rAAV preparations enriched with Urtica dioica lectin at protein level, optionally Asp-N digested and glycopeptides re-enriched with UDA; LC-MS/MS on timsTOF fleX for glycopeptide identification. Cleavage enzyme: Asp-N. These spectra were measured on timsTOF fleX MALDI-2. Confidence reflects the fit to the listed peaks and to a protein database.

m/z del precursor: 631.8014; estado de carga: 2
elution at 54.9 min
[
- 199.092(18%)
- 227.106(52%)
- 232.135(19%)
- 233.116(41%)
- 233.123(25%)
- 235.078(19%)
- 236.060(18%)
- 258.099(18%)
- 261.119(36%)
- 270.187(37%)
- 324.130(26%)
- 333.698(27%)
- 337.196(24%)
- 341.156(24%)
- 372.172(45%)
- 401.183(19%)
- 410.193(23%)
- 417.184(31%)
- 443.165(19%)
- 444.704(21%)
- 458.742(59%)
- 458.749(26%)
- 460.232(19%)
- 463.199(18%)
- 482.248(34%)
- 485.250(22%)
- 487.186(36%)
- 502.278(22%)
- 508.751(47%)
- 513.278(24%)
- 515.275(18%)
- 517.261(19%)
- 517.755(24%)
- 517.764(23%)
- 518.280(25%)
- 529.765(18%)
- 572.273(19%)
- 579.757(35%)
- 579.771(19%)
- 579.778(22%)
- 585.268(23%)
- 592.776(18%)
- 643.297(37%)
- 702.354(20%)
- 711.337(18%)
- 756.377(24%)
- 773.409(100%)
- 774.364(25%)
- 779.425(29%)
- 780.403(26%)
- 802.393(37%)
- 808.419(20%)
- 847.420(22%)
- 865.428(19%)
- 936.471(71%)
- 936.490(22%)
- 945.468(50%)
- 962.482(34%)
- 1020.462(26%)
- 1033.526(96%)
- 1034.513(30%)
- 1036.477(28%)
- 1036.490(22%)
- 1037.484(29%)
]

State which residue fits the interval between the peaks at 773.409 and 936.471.
Here the gap is 163.062, a match for tyrosine (Y) with its residue mass of 163.063.

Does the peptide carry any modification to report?
None.

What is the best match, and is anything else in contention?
{"DNPYLRYNHA": "99%"}

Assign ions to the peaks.
m/z 341.156: y3
m/z 773.409: y6
m/z 936.471: y7
m/z 1033.526: y8
m/z 517.261: y8²⁺
m/z 1036.490: b8
m/z 324.130: y3-NH3
m/z 643.297: y5-NH3
m/z 756.377: y6-NH3
m/z 460.232: y7-NH3²⁺
m/z 508.751: y8-NH3²⁺
m/z 585.268: b5-H2O
m/z 517.764: y8²⁺ M+1

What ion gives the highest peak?
The ion observed at m/z 773.409 is y6. It represents the last 6 residues (LRYNHA), charge 1+.

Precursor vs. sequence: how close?
From the calculated m/z, 631.7993, an error of +3.4 ppm follows.

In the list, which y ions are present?
y3, y6, y7 and y8.